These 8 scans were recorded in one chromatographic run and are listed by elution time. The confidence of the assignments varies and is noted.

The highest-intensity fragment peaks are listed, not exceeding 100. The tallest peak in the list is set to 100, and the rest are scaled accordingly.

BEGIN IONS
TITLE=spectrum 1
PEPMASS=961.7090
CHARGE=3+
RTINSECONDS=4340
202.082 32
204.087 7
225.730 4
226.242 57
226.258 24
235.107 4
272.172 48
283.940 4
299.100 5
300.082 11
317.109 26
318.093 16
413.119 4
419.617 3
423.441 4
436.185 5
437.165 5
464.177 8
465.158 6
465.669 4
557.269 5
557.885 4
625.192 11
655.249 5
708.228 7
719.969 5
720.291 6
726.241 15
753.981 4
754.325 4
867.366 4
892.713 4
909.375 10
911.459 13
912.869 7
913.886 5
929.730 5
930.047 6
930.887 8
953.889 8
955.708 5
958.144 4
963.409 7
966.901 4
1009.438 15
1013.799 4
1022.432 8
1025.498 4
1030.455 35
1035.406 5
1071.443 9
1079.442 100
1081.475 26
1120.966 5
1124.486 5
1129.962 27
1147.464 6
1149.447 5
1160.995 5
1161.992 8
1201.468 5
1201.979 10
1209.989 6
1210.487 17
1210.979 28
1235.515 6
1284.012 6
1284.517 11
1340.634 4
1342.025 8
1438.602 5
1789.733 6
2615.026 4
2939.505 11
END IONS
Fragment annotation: y2 +PR (272.172); y5 +SES[Phospho] (655.249); y8 +PKE (1009.438); y11 +WEN (1438.602); y14^2+ +SYE (909.375); y17^2+ +PEN (1079.442); y18^2+ +T (1129.962); y19^2+ +C[Carbamidomethyl] (1209.989); b2 +NS (202.082); b3 +D (317.109); b4 +F (464.177); y5-98 (557.269); y8-98 (911.459); y9-98 (1025.498); y11-98 (1340.634); y17-98^2+ (1030.455); y18-18^2+ (1120.966); y19-98^2+ (1160.995); y19-17^2+ (1201.468); b3-18 (299.100); b3-17 (300.082); b6-17 (708.228); b19-17^2+ (1149.447); a4 (436.185); prec-17^3+ (955.708); y19-17^2+ iso1 (1201.979); y19^2+ iso1 (1210.487); y19^2+ iso2 (1210.979)
Suggested sequence: NSDFC[Carbamidomethyl]TPENSYEWENPKESES[Phospho]PR via the M+1 peak
Confidence: good, 85%
Lower-ranked matches: N[Deamidated]SDFC[Carbamidomethyl]TPENSYEWENPKES[Phospho]ESPR (speculative, 10%)
Modified residues: carbamidomethylation on C5 and phosphorylation on S21
Matched intensity: 55%
Order taken from the database: N1-S2, P7-N9, S10-E12, W13-N15, P16-E18, S19-S21, P22-R23

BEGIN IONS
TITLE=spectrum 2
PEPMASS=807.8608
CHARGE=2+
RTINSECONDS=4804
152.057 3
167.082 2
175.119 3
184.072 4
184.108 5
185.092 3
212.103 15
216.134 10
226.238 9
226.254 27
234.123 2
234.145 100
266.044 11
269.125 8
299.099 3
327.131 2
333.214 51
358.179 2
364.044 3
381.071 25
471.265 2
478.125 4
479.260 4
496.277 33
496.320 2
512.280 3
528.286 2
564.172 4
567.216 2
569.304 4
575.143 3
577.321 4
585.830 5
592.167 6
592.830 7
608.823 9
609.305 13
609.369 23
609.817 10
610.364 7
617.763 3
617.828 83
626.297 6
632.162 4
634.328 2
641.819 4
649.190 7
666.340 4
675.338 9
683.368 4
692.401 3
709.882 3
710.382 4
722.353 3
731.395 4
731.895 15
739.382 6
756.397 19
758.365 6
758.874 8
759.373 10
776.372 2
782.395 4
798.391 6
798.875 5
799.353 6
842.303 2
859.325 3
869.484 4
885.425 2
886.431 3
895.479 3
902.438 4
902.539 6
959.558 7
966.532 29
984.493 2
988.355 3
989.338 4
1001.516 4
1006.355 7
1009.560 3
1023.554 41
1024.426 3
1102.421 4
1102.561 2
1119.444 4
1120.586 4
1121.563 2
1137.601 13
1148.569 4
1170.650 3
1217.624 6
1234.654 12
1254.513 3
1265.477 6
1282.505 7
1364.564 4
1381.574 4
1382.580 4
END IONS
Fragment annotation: y2 +SK (234.145); y3 +V (333.214); y4 +Y (496.277); y6 +M[Oxidation]L (756.397); y7 +L (869.484); y8 +P (966.532); y9 +G (1023.554); y9^2+ (512.280); y10 +N (1137.601); y10^2+ (569.304); y11 +P (1234.654); y11^2+ (617.828); y12^2+ +D (675.338); b2 +NC[Trioxidation] (266.044); b3 +D (381.071); b4 +P (478.125); b5 +N (592.167); b6 +G (649.190); b8 +PL (859.325); b9 +M[Oxidation] (1006.355); b10 +L (1119.444); b11 +Y (1282.505); b12 +V (1381.574); y2-18 (216.134); y6-64 (692.401); y8-64 (902.539); y9-64 (959.558); y11-64 (1170.650); y11-17 (1217.624); y11-64^2+ (585.830); y11-18^2+ (608.823); y12-18^2+ (666.340); b3-17 (364.044); b5-17 (575.143); b6-17 (632.162); b8-17 (842.303); b9-18 (988.355); b9-17 (989.338); b10-17 (1102.421); b11-17 (1265.477); a5 (564.172); a11 (1254.513); prec-17^2+ (799.353); int(PN-28) (184.108); int(PN) (212.103); int(PNG) (269.125); int(DPN) (327.131); int(PLM[Oxidation]) (358.179); int(PLM[Oxidation]L) (471.265); int(PNGPL) (479.260); int(PNGPLM[Oxidation]) (626.297); int(PLM[Oxidation]LY) (634.328); b12 iso1 (1382.580)
Suggested sequence: NC[Trioxidation]DPNGPLM[Oxidation]LYVSK
Confidence: good, 90%
Modified residues: trioxidation on C2 and oxidation on M9
Precursor error: +0.3 ppm
Matched intensity: 71%
Order taken from the database: N1-C2, S13-K14

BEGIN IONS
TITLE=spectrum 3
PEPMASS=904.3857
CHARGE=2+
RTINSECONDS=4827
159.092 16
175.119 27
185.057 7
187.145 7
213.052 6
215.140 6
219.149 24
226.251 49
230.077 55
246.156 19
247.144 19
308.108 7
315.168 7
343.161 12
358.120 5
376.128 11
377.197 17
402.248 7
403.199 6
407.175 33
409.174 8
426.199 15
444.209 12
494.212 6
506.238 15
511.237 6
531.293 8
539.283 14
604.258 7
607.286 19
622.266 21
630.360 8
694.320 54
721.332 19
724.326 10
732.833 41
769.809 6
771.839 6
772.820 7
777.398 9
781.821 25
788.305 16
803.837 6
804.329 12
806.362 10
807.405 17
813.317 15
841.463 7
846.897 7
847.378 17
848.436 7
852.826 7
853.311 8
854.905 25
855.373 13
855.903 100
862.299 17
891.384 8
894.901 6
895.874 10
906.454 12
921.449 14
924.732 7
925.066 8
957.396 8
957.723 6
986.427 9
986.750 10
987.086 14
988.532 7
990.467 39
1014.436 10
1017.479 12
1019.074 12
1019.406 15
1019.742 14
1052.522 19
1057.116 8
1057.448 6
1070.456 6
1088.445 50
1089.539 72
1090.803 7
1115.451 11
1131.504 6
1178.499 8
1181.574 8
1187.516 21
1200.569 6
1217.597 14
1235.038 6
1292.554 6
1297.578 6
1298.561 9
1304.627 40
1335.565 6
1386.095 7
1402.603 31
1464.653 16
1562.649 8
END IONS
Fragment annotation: y1 +R (175.119); y3 +NL (402.248); y4 +E (531.293); y5 +V (630.360); y6 +M[Oxidation] (777.398); y7 +A (848.436); y9 +FG (1052.522); y10 +E (1181.574); y13^2+ +ES[Phospho]E (803.837); y8-64 (841.463); y9-64 (988.532); b11-98 (1178.499); prec-98^2+ (854.905); prec-18^2+ (894.901)
Suggested sequence: VTES[Phospho]EEFGAM[Oxidation]VENLR via the M+1 peak
Confidence: fair, 75%
Lower-ranked matches: VT[Phospho]ESEEFGAM[Oxidation]VENLR via the M+1 peak (speculative, 15%)
The fragments leave the site open.

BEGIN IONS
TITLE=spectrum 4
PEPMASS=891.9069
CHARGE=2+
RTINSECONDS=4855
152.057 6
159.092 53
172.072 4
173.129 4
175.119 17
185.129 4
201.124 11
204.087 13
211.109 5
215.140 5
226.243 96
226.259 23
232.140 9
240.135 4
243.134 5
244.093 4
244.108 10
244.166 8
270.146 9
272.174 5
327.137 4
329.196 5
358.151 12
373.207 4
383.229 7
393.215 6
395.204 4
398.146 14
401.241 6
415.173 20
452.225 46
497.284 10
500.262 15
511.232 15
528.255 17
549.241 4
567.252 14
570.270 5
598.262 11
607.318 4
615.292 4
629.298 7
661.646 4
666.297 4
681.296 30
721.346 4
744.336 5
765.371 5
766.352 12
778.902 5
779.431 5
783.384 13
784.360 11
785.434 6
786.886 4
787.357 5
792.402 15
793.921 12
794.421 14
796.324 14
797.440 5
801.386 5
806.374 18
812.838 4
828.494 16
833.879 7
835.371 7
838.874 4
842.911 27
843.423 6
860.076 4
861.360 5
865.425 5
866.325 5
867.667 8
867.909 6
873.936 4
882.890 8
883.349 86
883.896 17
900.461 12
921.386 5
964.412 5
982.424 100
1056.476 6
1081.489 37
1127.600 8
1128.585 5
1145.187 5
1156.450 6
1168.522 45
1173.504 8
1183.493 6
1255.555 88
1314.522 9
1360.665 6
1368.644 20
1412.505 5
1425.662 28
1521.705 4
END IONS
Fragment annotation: y1 +R (175.119); y2 +G (232.140); y3 +Y (395.204); y4 +G (452.225); y5 +N[Deamidated] (567.252); y6 +N (681.296); y7 +D (796.324); y8 +S (883.349); y9 +V (982.424); y10 +V (1081.489); y11 +S (1168.522); y12 +S (1255.555); y13 +L (1368.644); y14 +G (1425.662); y15^2+ +W (806.374); b2 +GN (172.072); b3 +W (358.151); b4 +G (415.173); b5 +L (528.255); b6 +S (615.292); b8 +SV (801.386); b9 +V (900.461); y8-17 (866.325); y9-18 (964.412); b4-17 (398.146); b5-17 (511.232); b6-17 (598.262); b8-18 (783.384); b8-17 (784.360); a5 (500.262); int(LS-28) (173.129); int(LS) (201.124); int(WG) (244.108); int(SSVV) (373.207); immonium W (159.092)
Suggested sequence: GNWGLSSVVSDNN[Deamidated]GYGR
Confidence: firm, 99%
Modified residues: deamidation on N13
Precursor error: +1.3 ppm
Matched intensity: 59%
Order taken from the database: G1-N2

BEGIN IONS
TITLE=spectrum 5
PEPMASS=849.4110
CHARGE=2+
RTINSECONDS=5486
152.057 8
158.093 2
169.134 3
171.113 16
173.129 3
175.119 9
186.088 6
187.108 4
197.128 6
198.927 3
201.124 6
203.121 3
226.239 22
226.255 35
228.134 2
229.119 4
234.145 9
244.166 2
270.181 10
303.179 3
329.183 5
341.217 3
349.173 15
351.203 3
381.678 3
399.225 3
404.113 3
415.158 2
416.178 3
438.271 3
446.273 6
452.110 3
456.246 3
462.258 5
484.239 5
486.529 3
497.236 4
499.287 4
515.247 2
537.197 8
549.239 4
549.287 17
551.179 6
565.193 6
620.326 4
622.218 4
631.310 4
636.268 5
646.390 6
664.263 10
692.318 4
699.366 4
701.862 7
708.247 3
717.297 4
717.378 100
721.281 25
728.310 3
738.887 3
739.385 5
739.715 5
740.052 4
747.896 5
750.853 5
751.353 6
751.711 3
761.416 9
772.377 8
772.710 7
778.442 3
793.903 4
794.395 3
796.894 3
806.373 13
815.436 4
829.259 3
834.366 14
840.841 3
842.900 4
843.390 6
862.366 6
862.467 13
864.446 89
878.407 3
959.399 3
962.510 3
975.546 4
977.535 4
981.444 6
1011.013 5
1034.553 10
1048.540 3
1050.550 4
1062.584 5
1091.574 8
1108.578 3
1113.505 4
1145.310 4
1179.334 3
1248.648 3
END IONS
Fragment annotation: y2 +SK (234.145); y3 +D (349.173); y4 +I (462.258); y5 +S (549.287); y6 +A (620.326); y7 +P (717.378); y8 +F (864.446); y9 +I (977.535); y10 +G (1034.553); y11 +G (1091.574); b2 +AV (171.113); b3 +V (270.181); b4 +E (399.225); b5 +G (456.246); b7 +C[Trioxidation]G (664.263); b8 +G (721.281); b9 +I (834.366); b10 +F (981.444); y7-18 (699.366); a7 (636.268); a9 (806.373); int(SI-28) (173.129); int(SI) (201.124); int(GGI) (228.134); int(VE) (229.119); int(PASID) (484.239)
Suggested sequence: AVVEGC[Trioxidation]GGIFPASIDSK
Confidence: good, 90%
Modified residues: trioxidation on C6
Precursor error: +5.7 ppm
Matched intensity: 52%
Order taken from the database: A1-V2, S16-K17

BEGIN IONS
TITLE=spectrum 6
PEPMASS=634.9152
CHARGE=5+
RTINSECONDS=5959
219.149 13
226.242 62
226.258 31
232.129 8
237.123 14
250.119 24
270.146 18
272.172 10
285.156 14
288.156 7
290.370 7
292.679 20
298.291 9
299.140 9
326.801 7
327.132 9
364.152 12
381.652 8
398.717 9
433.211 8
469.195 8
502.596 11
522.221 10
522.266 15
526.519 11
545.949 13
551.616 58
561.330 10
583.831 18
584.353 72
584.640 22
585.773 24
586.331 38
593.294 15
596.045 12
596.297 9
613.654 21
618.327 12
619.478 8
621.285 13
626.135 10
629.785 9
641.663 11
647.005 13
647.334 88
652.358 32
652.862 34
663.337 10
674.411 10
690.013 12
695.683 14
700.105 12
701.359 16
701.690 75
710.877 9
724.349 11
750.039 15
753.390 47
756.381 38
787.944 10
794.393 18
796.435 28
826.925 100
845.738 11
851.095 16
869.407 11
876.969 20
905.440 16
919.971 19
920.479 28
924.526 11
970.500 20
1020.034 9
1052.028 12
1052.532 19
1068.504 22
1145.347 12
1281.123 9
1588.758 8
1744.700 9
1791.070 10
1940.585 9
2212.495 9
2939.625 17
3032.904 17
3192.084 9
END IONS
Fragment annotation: y2 +PR (272.172); y5 +PSK (584.353); y5^2+ (292.679); y7 +PD (796.435); y7^2+ (398.717); y8 +K (924.526); y10^2+ +LE (583.831); y11^2+ +H (652.358); y13^2+ +SN[Deamidated] (753.390); y13^3+ (502.596); y14^2+ +F (826.925); y14^3+ (551.616); y15^3+ +V (584.640); y16^2+ +S (919.971); y16^3+ (613.654); y17^2+ +T (970.500); y17^3+ (647.334); y18^2+ +Y (1052.028); y18^3+ (701.690); b5 (522.221); b6 +V (621.285); b9 +GLN (905.440); b10 +Y (1068.504); y12-17^2+ (701.359); a3 (232.129); a6 (593.294); int(TSV-18) (270.146); int(GLN) (285.156); int(TSV) (288.156); int(YY-28) (299.140); int(YY) (327.132); int(TDF) (364.152); y11^2+ iso1 (652.862); y16^2+ iso1 (920.479); y18^2+ iso1 (1052.532)
Suggested sequence: ASTDFVGLNYYTSVFSN[Deamidated]HLEKPDPSKPR
Confidence: good, 95%
Modified residues: deamidation on N17
Precursor error: +1.3 ppm
Matched intensity: 56%
Order taken from the database: A1-F5, G7-N9, S16-N17, L19-E20, P22-D23, P24-K26, P27-R28

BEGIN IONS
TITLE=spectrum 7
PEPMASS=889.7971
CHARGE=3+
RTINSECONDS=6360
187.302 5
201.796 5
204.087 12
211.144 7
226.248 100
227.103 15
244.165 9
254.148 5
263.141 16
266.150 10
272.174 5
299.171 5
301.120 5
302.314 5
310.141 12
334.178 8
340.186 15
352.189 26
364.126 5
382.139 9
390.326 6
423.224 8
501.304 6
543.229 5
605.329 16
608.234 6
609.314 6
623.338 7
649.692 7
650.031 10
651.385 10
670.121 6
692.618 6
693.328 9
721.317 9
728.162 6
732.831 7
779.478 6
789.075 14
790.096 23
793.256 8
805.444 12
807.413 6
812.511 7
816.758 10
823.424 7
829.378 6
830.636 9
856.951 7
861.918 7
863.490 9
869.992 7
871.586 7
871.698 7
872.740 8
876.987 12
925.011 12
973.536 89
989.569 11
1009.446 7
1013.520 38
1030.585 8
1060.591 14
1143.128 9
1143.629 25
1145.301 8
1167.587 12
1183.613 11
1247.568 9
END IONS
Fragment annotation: y2 +PK (244.165); y11 (1167.587); y17^2+ (925.011); y18^2+ +P (973.536); y21^2+ +PEL (1143.128); b3 +IST[Phospho] (382.139); b5 +PE (608.234); b6 +L (721.317); b3-18 (364.126); b6-98 (623.338); int(PEL) (340.186); int(PEPV) (423.224); int(PPPVFI) (651.385); y21^2+ iso1 (1143.629)
Suggested sequence: IST[Phospho]PELPPPVFIKPESPEPVSTPK via the M+1 peak
Confidence: tentative, 40%
Lower-ranked matches: IS[Phospho]TPELPPPVFIKPESPEPVSTPK via the M+1 peak (speculative, 35%)
The fragments leave the site open.

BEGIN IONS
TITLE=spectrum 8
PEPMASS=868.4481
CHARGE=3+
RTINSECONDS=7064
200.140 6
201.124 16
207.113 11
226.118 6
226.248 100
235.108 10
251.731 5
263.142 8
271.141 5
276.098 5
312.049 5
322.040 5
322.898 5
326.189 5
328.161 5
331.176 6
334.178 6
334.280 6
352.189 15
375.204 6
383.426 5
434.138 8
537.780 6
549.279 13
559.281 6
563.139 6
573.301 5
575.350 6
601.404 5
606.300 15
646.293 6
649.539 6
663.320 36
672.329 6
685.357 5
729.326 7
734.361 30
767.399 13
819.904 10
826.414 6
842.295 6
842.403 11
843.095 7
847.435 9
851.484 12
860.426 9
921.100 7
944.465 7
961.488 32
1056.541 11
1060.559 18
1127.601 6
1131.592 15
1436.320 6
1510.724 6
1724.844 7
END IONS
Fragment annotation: y4 (549.279); y5 +G (606.300); y6 +G (663.320); y7 +A (734.361); y8 +L (847.435); y9 +N (961.488); y10 +V (1060.559); y11 +A (1131.592); b2 +TV (201.124); b8 (860.426); y6-17 (646.293); y9-17 (944.465); y13-18^2+ (685.357); b7-18 (729.326); b8-18 (842.403); b10-18 (1056.541); int(AAQ) (271.141); int(AQQ) (328.161); int(SC[Carbamidomethyl]AD) (434.138)
Suggested sequence: TVSC[Carbamidomethyl]ADILTIAAQQAVNLAGGPSW[Trp->Kynurenin]R
Confidence: speculative, 35%

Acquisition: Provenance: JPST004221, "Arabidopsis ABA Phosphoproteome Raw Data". Sample species: Arabidopsis thaliana. Recorded for this sample: strain: Col-0; genotype: wild type; material: root; treatment: abscisic acid (ABA); dose: 50 µM; time: 0 min; extract: phosphopeptide enrichment (HAMMOC). Proteins were subjected to digestion with trypsin. MS instrument: Q Exactive | fragmentation: HCD.